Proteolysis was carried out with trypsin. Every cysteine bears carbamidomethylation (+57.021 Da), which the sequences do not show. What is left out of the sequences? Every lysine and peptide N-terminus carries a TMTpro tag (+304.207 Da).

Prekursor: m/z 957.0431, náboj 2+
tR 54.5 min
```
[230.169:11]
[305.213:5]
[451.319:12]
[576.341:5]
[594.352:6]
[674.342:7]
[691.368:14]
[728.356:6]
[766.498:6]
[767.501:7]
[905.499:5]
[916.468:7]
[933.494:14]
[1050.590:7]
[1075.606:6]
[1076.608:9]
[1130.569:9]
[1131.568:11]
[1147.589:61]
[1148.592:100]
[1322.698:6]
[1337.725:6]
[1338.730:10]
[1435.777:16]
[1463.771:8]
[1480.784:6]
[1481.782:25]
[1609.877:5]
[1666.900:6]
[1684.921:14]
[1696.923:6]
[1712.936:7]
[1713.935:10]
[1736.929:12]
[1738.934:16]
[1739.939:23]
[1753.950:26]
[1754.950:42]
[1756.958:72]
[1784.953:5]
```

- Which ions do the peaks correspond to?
  y(1) = 451.319; y(4) = 766.498; b(2) = 576.341; b(3) = 691.368; b(5) = 933.494; b(7) = 1147.589; b(3)-NH3 = 674.342; b(5)-NH3 = 916.468; b(7)-NH3 = 1130.569; a(5) = 905.499; cleaved tag = 305.213; b(7)-NH3+i = 1131.568

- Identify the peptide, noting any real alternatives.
  DRDLEVDTTLK
Confidence in the match: almost certain

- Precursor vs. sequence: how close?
  The theoretical m/z is 957.0454, which gives an error of -2.4 ppm.